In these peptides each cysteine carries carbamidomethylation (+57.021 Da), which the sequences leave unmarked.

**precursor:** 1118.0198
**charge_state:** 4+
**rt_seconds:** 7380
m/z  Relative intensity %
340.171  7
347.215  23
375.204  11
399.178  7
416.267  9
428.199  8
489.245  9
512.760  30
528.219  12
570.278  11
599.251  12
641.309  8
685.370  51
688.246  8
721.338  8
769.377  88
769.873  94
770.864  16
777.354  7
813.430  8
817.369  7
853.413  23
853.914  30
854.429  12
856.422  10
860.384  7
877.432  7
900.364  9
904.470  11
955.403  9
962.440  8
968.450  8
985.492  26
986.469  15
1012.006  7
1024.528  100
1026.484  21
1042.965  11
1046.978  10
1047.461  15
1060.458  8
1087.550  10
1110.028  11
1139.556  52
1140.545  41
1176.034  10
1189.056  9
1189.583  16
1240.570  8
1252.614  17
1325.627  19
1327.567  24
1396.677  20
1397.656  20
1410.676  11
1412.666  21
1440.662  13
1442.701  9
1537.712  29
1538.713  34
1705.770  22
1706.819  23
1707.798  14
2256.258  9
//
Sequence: AFGVTDEGFSVCCHIHGFAPYFYTPAPPGFGPEHMGDLQR
Probability: 90%
Competing matches: n/a
Mods: only the fixed ones
Chemical formula: C204H282N52O57S3
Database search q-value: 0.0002
Protein match: DNA polymerase delta catalytic subunit (POLD1, P28340)
Measured neutral mass: 4468.050 Da
Order taken from the database: A1-V4, T5-G8, F9-A19, Y21-F22, Y23-T24, P25-A26, P28-F30, G31-E33, H34-D37, L38-R40
Fragment ions:
| m/z | ion |
|---|---|
| 769.873 | y14^2 isotope |
| 769.377 | y14^2 |
| 1139.556 | y10 |
| 1140.545 | y20^2 |
| 1538.713 | y14 isotope |
| 853.914 | y16^2 isotope |
| 1537.712 | y14 |
| 985.492 | y18^2 |
| 853.413 | y16^2 |
| 347.215 | a4 |
| 1325.627 | y12-18 |
| 1440.662 | y13 |
| 375.204 | b4 |
| 570.278 | y10^2 |
| 856.422 | y7 |
| 1046.978 | b19^2 |
| 1189.056 | y21^2 |
| 1442.701 | y26-18^2 |
| 416.267 | y3 |
| 968.450 | y8-17 |
| 777.354 | b8 |

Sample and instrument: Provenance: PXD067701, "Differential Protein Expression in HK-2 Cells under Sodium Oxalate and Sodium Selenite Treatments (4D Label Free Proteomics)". This sample is of Homo sapiens origin. Sample conditions: strain: HK-2; material: cells. The digesting enzyme was trypsin. MS instrument: Q Exactive | fragmentation: HCD.